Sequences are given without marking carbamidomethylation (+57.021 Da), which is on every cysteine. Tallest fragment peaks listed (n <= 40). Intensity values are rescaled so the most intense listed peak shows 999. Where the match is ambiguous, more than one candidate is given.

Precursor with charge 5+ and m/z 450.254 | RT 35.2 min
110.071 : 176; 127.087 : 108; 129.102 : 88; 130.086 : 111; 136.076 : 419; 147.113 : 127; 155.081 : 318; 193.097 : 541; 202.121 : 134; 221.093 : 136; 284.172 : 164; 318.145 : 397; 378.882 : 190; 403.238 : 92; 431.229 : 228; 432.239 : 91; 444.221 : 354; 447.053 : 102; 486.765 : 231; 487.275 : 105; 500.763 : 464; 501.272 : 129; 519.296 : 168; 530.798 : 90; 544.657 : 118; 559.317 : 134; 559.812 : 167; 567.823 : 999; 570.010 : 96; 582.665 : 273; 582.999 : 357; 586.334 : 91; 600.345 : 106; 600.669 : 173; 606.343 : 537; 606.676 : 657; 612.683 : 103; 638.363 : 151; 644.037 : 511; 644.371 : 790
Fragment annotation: [(147.113, "y1 +K"), (284.172, "y2 +H"), (519.296, "y8^2"), (567.823, "y9^2 +P"), (378.882, "y9^3"), (582.665, "y14^3"), (606.343, "y15^3 +A"), (644.037, "y16^3 +L"), (155.081, "b2 +PG"), (318.145, "b3 +Y"), (431.229, "b4 +L"), (444.221, "b8^2"), (500.763, "b9^2 +L"), (129.102, "y1-H2O"), (130.086, "y1-NH3"), (127.087, "a2"), (193.097, "int(GY-CO)"), (221.093, "int(GY)"), (110.071, "imm. H"), (136.076, "imm. Y"), (582.999, "y14^3 M+1"), (606.676, "y15^3 M+1"), (644.371, "y16^3 M+1")]
Candidate: PGYLANDRLLPQRVLEQHK
ID confidence: 0.99
Modified residues: none
Calculated monoisotopic mass: 2246.2284 Da
Explained intensity: 79%
Backbone bonds with an ion: 10 of 18
Protein's organism: Homo sapiens
Order not shown by the fragments: P1-G2, N6-R8, Q12-Q17

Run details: The sample was taken from Homo sapiens. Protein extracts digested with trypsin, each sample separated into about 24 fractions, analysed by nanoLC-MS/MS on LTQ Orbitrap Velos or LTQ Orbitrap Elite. Protease for the digest: trypsin. The fragments were produced by HCD.